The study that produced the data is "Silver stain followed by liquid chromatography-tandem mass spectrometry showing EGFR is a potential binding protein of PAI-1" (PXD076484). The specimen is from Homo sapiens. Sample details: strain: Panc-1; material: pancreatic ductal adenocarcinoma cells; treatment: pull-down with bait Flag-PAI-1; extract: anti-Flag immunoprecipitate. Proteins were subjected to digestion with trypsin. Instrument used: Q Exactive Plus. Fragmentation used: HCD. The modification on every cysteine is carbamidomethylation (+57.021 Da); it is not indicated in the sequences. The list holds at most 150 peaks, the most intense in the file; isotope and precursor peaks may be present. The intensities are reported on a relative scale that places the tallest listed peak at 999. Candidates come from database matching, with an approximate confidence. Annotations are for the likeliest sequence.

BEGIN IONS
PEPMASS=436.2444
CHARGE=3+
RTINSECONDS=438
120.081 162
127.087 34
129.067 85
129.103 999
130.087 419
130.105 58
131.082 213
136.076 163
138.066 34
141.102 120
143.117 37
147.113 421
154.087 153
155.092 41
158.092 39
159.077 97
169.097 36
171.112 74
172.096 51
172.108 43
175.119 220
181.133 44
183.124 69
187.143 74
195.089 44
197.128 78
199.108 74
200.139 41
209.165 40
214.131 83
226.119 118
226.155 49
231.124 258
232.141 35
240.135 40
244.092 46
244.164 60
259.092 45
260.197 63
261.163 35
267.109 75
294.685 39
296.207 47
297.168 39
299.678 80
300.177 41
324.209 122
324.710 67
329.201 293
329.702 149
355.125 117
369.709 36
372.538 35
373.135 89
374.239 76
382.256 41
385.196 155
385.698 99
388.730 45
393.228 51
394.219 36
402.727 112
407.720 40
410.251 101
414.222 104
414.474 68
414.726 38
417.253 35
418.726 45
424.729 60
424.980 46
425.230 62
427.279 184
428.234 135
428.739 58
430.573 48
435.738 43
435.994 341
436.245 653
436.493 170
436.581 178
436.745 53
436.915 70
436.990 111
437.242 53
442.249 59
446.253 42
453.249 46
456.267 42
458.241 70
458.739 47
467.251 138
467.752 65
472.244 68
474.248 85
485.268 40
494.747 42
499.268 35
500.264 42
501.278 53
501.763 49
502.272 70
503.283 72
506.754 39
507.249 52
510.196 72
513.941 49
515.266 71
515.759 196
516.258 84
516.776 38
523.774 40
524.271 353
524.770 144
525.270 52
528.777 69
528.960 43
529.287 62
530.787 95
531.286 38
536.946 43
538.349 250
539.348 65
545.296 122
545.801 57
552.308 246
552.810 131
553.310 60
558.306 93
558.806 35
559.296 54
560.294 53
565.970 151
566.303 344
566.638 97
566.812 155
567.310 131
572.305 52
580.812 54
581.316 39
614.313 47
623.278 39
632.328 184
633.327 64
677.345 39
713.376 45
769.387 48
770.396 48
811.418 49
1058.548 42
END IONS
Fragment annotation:
y1+: 147.113
y2+: 260.197
y3+: 374.239
y4+: 503.283
y5+: 632.328
y6+: 769.387
y6++: 385.196
b1+: 183.124
b2+: 296.207
b3+: 410.251
b4+: 538.349
b6++: 402.727
b7++: 467.251
b8++: 524.271
b9++: 580.812
y1-H2O+: 129.103
y1-NH3+: 130.087
y4-H2O+: 485.268
y5-H2O+: 614.313
b3-NH3+: 393.228
b4-NH3++: 261.163
b5-H2O++: 329.201
b6-NH3++: 394.219
b7-H2O++: 458.241
b8-H2O++: 515.266
b8-NH3++: 515.759
b9-NH3++: 572.305
a3+: 382.256
precursor-NH3+++: 430.573
precursor+++: 436.245
int. EEN-H2O: 355.125
int. EEN: 373.135
int. HEEN: 510.196
y1-H2O+ iso1: 130.105
b5-H2O++ iso1: 329.702
y6++ iso1: 385.698
precursor+++ iso1: 436.581
precursor+++ iso2: 436.915
b7-H2O++ iso1: 458.739
b7++ iso1: 467.752
b8-NH3++ iso1: 516.258
b8++ iso1: 524.770
b8++ iso2: 525.270
b4+ iso1: 539.348
b9++ iso1: 581.316
y5+ iso1: 633.327
y6+ iso1: 770.396
Best match: [Delta:H(2)C(2)]-RLNKHEENLK
Estimated confidence: strong, 85%
PTMs: an acetaldehyde adduct on the N-terminus; Calculated monoisotopic mass: 1305.7153 Da; Intensity explained: 45%; Cleavages seen: 9 of 9; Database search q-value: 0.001; Protein: Large ribosomal subunit protein uL29 (RPL35, P42766)